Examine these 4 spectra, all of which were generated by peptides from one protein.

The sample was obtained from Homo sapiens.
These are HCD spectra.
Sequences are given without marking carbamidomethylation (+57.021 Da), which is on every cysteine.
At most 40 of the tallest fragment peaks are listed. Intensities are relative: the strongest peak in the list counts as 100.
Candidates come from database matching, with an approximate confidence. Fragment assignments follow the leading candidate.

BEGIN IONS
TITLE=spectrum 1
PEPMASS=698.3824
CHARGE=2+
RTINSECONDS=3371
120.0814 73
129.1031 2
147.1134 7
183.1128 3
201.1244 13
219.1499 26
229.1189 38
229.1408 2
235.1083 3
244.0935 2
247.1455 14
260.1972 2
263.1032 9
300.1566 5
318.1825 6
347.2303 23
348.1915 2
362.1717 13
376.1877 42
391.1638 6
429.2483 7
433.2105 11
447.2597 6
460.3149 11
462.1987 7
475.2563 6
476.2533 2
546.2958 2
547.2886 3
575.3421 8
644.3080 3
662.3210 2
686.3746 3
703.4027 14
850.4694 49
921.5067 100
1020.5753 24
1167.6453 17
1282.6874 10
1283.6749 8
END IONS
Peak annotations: 921.5067 [y8] | 120.0814 [imm F] | 850.4694 [y7] | 376.1877 [b3] | 229.1189 [b2] | 219.1499 [int FV-CO] | 1020.5753 [y9] | 347.2303 [y3] | 1167.6453 [y10] | 703.4027 [y6] | 247.1455 [int FV] | 362.1717 [int DFV] | 201.1244 [a2] | 433.2105 [int DFVA] | 460.3149 [y4] | 263.1032 [int DF] | 575.3421 [y5] | 147.1134 [y1] | 462.1987 [int AFQD] | 447.2597 [a4] | 391.1638 [int FQD] | 475.2563 [b4] | 318.1825 [int FVA] | 235.1083 [int DF-CO] | 686.3746 [y6-NH3] | 348.1915 [a3] | 244.0935 [int QD] | 260.1972 [y2] | 129.1031 [y1-H2O] | 546.2958 [b5]
Suggested sequence: IDFVAFQDISIK - almost certain

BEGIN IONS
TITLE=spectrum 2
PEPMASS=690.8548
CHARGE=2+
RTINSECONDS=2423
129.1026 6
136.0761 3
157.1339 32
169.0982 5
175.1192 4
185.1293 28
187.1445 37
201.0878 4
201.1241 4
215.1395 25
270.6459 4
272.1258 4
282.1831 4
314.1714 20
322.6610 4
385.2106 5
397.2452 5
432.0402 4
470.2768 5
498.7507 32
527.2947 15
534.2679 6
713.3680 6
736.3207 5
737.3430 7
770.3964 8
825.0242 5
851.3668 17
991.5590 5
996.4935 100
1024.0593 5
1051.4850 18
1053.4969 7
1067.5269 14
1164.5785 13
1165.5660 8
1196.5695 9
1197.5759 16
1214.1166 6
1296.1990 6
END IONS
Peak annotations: 996.4935 [y9] | 498.7507 [y9++] | 157.1339 [a2] | 185.1293 [b2] | 314.1714 [b3] | 527.2947 [y5] | 1067.5269 [y10] | 1196.5695 [y11] | 770.3964 [y7] | 713.3680 [y6] | 534.2679 [y10++] | 169.0982 [int AP] | 385.2106 [b4] | 470.2768 [y4] | 201.0878 [int EA] | 175.1192 [y1]
Suggested sequence: ALEAPEGWGPTPR - almost certain

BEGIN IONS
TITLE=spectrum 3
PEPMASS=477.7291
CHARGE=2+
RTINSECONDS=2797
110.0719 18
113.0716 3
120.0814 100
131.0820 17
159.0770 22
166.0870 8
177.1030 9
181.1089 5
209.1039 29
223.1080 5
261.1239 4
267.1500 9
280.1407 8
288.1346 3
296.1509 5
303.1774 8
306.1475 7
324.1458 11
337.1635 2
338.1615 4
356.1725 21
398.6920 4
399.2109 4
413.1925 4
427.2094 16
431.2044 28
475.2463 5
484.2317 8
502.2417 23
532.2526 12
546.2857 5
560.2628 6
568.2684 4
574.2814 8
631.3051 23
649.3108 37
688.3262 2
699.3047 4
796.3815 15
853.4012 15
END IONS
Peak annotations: 120.0814 [imm F] | 649.3108 [y6] | 209.1039 [int AH] | 431.2044 [y4] | 502.2417 [y5] | 159.0770 [b2] | 356.1725 [int FAH] | 110.0719 [imm H] | 131.0820 [a2] | 427.2094 [int FAHA] | 853.4012 [y8] | 796.3815 [y7] | 166.0870 [y1] | 280.1407 [int AHA] | 306.1475 [b3] | 223.1080 [y2] | 181.1089 [int AH-CO] | 398.6920 [y7++] | 413.1925 [y4-H2O] | 288.1346 [b3-H2O] | 337.1635 [int AHAG]
Suggested sequence: TGFFAHAGF - almost certain

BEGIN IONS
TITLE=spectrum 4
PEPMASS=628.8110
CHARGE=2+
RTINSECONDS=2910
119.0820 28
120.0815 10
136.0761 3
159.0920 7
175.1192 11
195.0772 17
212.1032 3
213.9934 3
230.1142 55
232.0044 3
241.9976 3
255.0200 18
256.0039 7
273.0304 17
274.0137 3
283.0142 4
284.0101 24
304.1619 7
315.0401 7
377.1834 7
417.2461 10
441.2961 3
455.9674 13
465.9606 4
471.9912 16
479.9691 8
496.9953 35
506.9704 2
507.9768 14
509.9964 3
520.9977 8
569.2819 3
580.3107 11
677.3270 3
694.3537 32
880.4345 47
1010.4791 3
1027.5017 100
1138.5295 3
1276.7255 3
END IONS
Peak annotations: 1027.5017 [y7] | 230.1142 [b2] | 880.4345 [y6] | 694.3537 [y5] | 580.3107 [y4] | 175.1192 [y1] | 120.0815 [imm F] | 417.2461 [y3] | 304.1619 [y2] | 377.1834 [b3] | 159.0920 [imm W] | 212.1032 [b2-H2O] | 569.2819 [y8-H2O++] | 136.0761 [imm Y] | 1010.4791 [y7-NH3] | 1138.5295 [y8-NH3] | 677.3270 [y5-NH3]
Suggested sequence: TQFWNYLER - almost certain

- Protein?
  Tumor necrosis factor receptor superfamily member 6B (TNFRSF6B, O95407).

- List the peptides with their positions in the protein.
  TQFWNYLER (79-87), TGFFAHAGF (117-125), IDFVAFQDISIK (216-227), ALEAPEGWGPTPR (235-247).

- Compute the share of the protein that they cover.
  covered=43; length=300 residues; coverage=14%